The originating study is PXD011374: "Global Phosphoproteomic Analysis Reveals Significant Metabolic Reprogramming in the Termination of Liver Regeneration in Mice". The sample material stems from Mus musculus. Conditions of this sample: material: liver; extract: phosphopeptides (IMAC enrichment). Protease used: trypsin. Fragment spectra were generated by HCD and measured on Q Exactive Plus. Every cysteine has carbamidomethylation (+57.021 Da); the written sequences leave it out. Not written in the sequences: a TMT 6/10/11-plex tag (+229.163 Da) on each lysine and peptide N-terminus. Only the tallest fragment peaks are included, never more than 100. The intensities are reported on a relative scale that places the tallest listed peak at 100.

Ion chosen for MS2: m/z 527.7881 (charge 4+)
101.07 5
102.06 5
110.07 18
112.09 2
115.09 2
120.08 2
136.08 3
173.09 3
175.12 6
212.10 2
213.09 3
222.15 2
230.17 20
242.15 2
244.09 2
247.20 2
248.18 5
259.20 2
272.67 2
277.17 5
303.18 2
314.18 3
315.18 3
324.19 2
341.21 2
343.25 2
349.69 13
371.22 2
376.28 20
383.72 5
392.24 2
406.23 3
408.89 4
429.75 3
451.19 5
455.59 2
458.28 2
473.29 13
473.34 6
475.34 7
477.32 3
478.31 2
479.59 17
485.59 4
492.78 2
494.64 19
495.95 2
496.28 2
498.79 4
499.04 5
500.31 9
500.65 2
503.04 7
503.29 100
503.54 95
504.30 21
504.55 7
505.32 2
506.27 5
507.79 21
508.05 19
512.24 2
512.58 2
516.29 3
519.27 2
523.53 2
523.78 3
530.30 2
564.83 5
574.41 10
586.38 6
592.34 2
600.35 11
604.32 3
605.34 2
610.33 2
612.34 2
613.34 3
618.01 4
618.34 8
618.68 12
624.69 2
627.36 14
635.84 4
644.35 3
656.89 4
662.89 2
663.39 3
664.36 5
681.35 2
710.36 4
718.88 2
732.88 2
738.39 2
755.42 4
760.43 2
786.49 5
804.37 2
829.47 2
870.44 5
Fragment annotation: 376.28 = y1, 475.34 = y2, 574.41 = y3, 786.49 = y5, 500.31 = y7²⁺, 564.83 = y8²⁺, 600.35 = y9²⁺, 656.89 = y10²⁺, 222.15 = b2²⁺, 315.18 = b4²⁺, 710.36 = b11²⁺, 512.24 = b12³⁺, 612.34 = b4-NH3, 349.69 = b5-H3PO4²⁺, 406.23 = b6-H3PO4²⁺, 506.27 = b8-H3PO4²⁺, 718.88 = b12-H3PO4²⁺, 259.20 = a1, 503.29 = precursor-H3PO4⁴⁺, 523.53 = precursor-NH3⁴⁺, 102.06 = imm E, 112.09 = imm R-NH3, 230.17 = cleaved tag, 503.54 = precursor-H3PO4⁴⁺+i, 523.78 = precursor-NH3⁴⁺+i
Interpretation: GREGS(+79.97)LAEGRPDVVK
Confidence in the match: 99%
Close rivals: none found
Modified residues: phosphorylation on S5
Monoisotopic mass: 2107.1193 Da
From protein: Breast cancer anti-estrogen resistance protein 3 homolog (Bcar3, Q9QZK2)
Species: Mus musculus
Precursor neutral mass: 2107.123 Da